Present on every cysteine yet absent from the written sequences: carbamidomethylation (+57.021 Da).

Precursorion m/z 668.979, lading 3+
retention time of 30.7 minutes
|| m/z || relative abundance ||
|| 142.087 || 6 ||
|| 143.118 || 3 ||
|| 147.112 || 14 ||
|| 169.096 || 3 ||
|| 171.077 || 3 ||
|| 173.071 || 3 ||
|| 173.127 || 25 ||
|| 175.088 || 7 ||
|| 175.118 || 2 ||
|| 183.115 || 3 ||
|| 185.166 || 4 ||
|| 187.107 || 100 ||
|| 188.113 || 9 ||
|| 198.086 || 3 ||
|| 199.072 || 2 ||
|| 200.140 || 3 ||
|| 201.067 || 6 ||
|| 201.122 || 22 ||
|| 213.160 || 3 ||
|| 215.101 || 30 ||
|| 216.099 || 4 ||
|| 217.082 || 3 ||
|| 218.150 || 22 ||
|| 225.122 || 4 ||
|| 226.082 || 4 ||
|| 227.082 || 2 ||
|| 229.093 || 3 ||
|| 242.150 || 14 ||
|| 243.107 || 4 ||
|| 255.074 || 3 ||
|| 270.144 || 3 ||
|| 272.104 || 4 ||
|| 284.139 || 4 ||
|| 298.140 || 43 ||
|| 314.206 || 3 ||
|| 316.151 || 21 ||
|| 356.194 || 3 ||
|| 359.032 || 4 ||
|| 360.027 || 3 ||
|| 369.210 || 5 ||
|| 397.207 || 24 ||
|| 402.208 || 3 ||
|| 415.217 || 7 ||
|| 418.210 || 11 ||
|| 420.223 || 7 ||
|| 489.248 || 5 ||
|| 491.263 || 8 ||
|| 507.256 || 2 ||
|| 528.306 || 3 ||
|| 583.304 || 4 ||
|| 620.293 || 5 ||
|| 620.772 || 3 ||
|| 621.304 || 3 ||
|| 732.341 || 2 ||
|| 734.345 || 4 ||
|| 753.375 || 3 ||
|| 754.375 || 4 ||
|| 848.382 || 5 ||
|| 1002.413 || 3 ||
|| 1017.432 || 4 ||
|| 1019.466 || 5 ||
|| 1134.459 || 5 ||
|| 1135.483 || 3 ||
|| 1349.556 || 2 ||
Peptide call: DVTVLQNTDGNNNEAW[Oxidation]AK
Assignment confidence: probable, 90%
Lower-ranked matches: none found
Chemical formula: C83H129N25O33
Share of listed intensity explained: 71%
Cleavages seen: 14 of 17
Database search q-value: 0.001
Neutral mass: 2003.915 Da
Order taken from the database: D1-V2, N7-T8, G10-N11
Assigned peaks:
187.11 → a2
298.14 → b3-H2O
215.10 → b2
397.21 → b4-H2O
218.15 → y2
201.12 → y2-NH3
316.15 → b3
147.11 → y1
242.15 → internal LQ
491.26 → y4
415.22 → b4
420.22 → y3
620.29 → y5
1134.46 → y10
848.38 → y7
1019.47 → y9
216.10 → internal NT
734.35 → y6
243.11 → internal QN
356.19 → internal LQN
528.31 → b5
200.14 → y2-H2O
753.38 → b7-NH3
198.09 → internal NT-H2O
314.21 → internal TVL
213.16 → internal VL
217.08 → internal TD
1002.41 → y9-NH3
229.09 → internal NN
199.07 → internal TD-H2O
1349.56 → y12

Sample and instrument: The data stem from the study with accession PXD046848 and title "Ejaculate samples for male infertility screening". The origin of the sample is Homo sapiens. The sample: material: seminal plasma; clinical group: healthy normozoospermic fertile. The digestion used trypsin. Tandem mass spectra were obtained on Q Exactive HF.